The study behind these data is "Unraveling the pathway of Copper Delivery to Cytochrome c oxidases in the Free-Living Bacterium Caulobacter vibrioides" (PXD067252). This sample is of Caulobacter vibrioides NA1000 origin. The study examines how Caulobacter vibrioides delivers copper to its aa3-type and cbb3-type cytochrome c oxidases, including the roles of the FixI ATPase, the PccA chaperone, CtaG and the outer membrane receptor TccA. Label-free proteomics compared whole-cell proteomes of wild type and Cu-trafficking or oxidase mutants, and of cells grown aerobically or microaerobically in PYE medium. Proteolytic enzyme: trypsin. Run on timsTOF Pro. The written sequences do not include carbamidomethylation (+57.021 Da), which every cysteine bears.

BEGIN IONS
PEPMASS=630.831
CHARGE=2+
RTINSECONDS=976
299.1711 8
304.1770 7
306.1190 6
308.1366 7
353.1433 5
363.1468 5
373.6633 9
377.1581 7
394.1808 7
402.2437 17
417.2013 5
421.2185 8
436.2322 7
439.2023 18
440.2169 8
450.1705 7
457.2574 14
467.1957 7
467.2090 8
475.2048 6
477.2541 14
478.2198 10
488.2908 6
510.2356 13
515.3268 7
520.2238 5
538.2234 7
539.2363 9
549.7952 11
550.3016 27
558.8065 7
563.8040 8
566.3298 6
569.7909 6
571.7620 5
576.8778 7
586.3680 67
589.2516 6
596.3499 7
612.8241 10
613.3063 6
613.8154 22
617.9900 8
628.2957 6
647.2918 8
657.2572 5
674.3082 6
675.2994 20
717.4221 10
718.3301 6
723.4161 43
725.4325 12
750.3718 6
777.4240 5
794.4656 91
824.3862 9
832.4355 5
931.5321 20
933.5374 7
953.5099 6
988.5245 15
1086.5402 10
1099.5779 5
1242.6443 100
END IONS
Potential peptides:
- GSQGHAHALNLR: 99%
PTMs: none; Chemical formula: C52H85N21O16; Theoretical neutral mass: 1259.6483 Da; Bonds covered: 9 of 11; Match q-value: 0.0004; Source protein: Ketol-acid reductoisomerase (NADP(+)) (ilvC, B8GXW2); Location: 25-36; Protein's organism: Caulobacter vibrioides; Measured neutral mass: 1259.647 Da; Cleavage: one end was not made by the enzyme; Stretches of unproven order: G1-S2, N10-L11
Fragment annotation: 299.1711 is internal-ALN, 373.6633 is b8^2, 394.1808 is internal-QGHA, 402.2437 is y3, 439.2023 is a5, 450.1705 is b5-NH3, 467.1957 is b5, 478.2198 is b10-H2O^2, 515.3268 is y4, 520.2238 is b6-H2O, 550.3016 is y10-NH3^2, 558.8065 is y10^2, 586.3680 is y5, 675.2994 is b7, 723.4161 is y6, 777.4240 is y7-NH3, 794.4656 is y7, 931.5321 is y8, 988.5245 is y9, 1086.5402 is b11, 1099.5779 is y10-NH3